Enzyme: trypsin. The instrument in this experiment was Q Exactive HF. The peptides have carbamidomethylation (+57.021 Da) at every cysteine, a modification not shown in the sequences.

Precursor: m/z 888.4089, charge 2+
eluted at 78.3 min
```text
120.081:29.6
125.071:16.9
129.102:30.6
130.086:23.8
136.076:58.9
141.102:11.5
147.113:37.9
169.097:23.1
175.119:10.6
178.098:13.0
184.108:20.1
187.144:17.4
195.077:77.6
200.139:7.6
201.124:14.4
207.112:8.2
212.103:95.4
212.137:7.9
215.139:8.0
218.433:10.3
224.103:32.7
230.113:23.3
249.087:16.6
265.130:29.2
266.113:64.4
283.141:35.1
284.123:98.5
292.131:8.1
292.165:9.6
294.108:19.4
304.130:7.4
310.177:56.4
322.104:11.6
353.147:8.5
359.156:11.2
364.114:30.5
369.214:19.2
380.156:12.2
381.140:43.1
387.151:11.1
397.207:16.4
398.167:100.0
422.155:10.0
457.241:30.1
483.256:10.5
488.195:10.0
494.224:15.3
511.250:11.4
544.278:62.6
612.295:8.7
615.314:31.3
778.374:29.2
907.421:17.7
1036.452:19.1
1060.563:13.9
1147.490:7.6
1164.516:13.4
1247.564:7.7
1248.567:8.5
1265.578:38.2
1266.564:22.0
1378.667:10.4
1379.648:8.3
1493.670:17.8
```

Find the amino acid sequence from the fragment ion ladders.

The 2+ precursor ion, m/z 888.4089, has neutral mass 1774.803 Da.

y series, read from the C-terminus, beginning at water plus a proton (19.018):
y1 147.113: +128.095 = K
y2 310.177: +163.064 = Y
y3 457.241: +147.064 = F
y4 544.278: +87.037 = S
y5 615.314: +71.036 = A
y6 778.374: +163.060 = Y
y7 907.421: +129.047 = E
y8 1036.452: +129.031 = E
y9 1164.516: +128.064 = Q
y10 1265.578: +101.062 = T
y11 1378.667: +113.089 = L/I
From the final y ion to the whole peptide (MH+): 397.14 = a gap, not read here

b ladder, starting at 1.007 for a proton, read from the N-terminus:
b2 212.103: +211.096 = tentatively N + P, order unknown
b3 283.141: +71.038 = A
b4 398.167: +115.026 = D
b5 511.250: +113.083 = L/I
b6 612.295: +101.045 = T

Sequence with mass gaps: <gap 211.096>ADLTQEEYASFYK. Each L may be isoleucine.

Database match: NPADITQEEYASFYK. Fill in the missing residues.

211.096: NP, 211.096 by calculation
The peptide's calculated mass is 1774.805 Da.

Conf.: 99%
Labelled peaks: 120.081 immonium F; 129.102 y1-H2O+; 130.086 y1-NH3+; 136.076 immonium Y; 141.102 int PA-CO; 147.113 y1+; 169.097 int PA; 184.108 a2+; 187.144 int IT-CO; 195.077 b2-NH3+; 212.103 b2+; 215.139 int IT; 230.113 int TQ; 265.130 b3-H2O+; 266.113 b3-NH3+; 283.141 b3+; 284.123 int PAD; 292.165 y2-H2O+; 310.177 y2+; 359.156 int TQE; 380.156 b4-H2O+; 381.140 b4-NH3+; 387.151 int QEE; 397.207 int PADI; 398.167 b4+; 422.155 int EEY; 457.241 y3+; 483.256 a5+; 494.224 b5-NH3+; 511.250 b5+; 544.278 y4+; 612.295 b6+; 615.314 y5+; 778.374 y6+; 907.421 y7+; 1036.452 y8+; 1147.490 y9-NH3+; 1164.516 y9+; 1247.564 y10-H2O+; 1248.567 y10-H2O+ 13C; 1265.578 y10+; 1378.667 y11+; 1493.670 y12+